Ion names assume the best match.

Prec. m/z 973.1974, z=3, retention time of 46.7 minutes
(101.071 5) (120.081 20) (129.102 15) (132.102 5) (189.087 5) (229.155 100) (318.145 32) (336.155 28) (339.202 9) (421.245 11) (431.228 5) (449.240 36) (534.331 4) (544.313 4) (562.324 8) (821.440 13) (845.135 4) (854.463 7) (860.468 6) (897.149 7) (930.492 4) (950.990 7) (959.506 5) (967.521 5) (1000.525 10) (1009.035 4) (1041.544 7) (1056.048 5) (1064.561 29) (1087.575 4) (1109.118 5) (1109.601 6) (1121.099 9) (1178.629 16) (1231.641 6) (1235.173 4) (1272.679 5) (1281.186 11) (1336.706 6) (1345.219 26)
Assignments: 132.102 [y1], 229.155 [y2], 1178.629 [y21^2], 1235.173 [y22^2], 189.087 [b2], 336.155 [b3], 449.240 [b4], 562.324 [b5], 1109.118 [b20^2], 1231.641 [b22^2], 1281.186 [b23^2], 1345.219 [b24^2], 339.202 [y3-H2O], 1064.561 [y19-H2O^2], 1121.099 [y20-H2O^2], 318.145 [b3-H2O], 431.228 [b4-H2O], 544.313 [b5-H2O], 1272.679 [b23-NH3^2], 1336.706 [b24-NH3^2], 421.245 [a4], 534.331 [a5], 967.521 [precursor-NH3^3], 101.071 [imm Q], 120.081 [imm F]
Likeliest peptide: STFILPLKELGSSFQGKVFHMNVQPL
Posterior probability: 0.90
Formula: C136H213N33O36S; Explained intensity: 79%; Cleavages seen: 9 of 25; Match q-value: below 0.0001; Neutral mass: 2916.570 Da; Residues the ladder does not order: S1-T2, P6-H20, M21-N22

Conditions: The specimen is from Akkermansia muciniphila ATCC BAA-835. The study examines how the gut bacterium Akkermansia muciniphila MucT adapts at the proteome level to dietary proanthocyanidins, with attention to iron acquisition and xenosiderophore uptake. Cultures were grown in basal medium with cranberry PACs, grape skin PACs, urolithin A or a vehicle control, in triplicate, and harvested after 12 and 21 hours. Experimental condition: strain: MucT (ATCC BAA-835); material: cells; medium: basal medium; treatment: vehicle control; time: 12 h. Protease for the digest: trypsin. Setup: Orbitrap Exploris 480, HCD.